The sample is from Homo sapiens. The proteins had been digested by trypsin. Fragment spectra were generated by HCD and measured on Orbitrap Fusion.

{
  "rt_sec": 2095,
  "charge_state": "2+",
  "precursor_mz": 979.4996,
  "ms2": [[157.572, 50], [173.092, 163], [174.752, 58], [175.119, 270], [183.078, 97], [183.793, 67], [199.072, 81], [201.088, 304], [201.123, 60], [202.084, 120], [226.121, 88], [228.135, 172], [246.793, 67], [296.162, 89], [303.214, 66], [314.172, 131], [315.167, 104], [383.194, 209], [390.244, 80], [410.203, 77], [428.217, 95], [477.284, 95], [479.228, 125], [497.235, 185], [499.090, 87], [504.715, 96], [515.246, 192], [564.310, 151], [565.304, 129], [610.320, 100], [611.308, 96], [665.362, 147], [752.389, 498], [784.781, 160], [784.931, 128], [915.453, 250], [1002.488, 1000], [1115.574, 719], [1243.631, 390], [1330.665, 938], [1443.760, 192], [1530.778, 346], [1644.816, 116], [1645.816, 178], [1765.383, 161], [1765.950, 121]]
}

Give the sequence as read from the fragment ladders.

The precursor at m/z 979.4996, charge 2+, has a neutral mass of 1956.985 Da.

Stepping through the y ions from the C-terminus, beginning from water plus a proton (19.018):
y1 175.119: +156.101 = R
y2 303.214: +128.095 = K
y3 390.244: +87.030 = S
y4 477.284: +87.040 = S
y5 564.310: +87.026 = S
y6 665.362: +101.052 = T
y7 752.389: +87.027 = S
y8 915.453: +163.064 = Y
y9 1002.488: +87.035 = S
y10 1115.574: +113.086 = L/I
y11 1243.631: +128.057 = Q
y12 1330.665: +87.034 = S
y13 1443.760: +113.095 = L/I
y14 1530.778: +87.018 = S
y15 1644.816: +114.038 = N
From the last y ion up to MH+: 313.18 = unidentified residues

b-ion ladder, read starting at the N-terminus, from a single proton (1.007):
b2 201.088: +200.081 = a gap, perhaps A + E
b3 314.172: +113.084 = L/I
b4 428.217: +114.045 = N
b5 515.246: +87.029 = S

These steps get as far as {200.081}LNSLSQLSYSTSSSKR, leaving the gaps open. L = Leu or Ile.

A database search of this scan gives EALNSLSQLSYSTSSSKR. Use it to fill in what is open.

EA weighs 200.080, for the gap of 200.081.
The whole peptide comes to 1956.975 Da, against 1956.985 measured.

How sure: secure
Identified fragments:
| m/z | ion |
|---|---|
| 173.09 | a2 |
| 175.12 | y1 |
| 183.08 | b2-H2O |
| 201.09 | b2 |
| 201.12 | SL internal |
| 202.08 | NS internal |
| 228.14 | LN internal |
| 296.16 | b3-H2O |
| 303.21 | y2 |
| 314.17 | b3 |
| 315.17 | LNS internal |
| 390.24 | y3 |
| 410.20 | b4-H2O |
| 428.22 | b4 |
| 477.28 | y4 |
| 497.24 | b5-H2O |
| 515.25 | b5 |
| 564.31 | y5 |
| 610.32 | b6-H2O |
| 611.31 | b6-NH3 |
| 665.36 | y6 |
| 752.39 | y7 |
| 915.45 | y8 |
| 1002.49 | y9 |
| 1115.57 | y10 |
| 1243.63 | y11 |
| 1330.67 | y12 |
| 1443.76 | y13 |
| 1530.78 | y14 |
| 1644.82 | y15 |
| 1645.82 | y15 13C |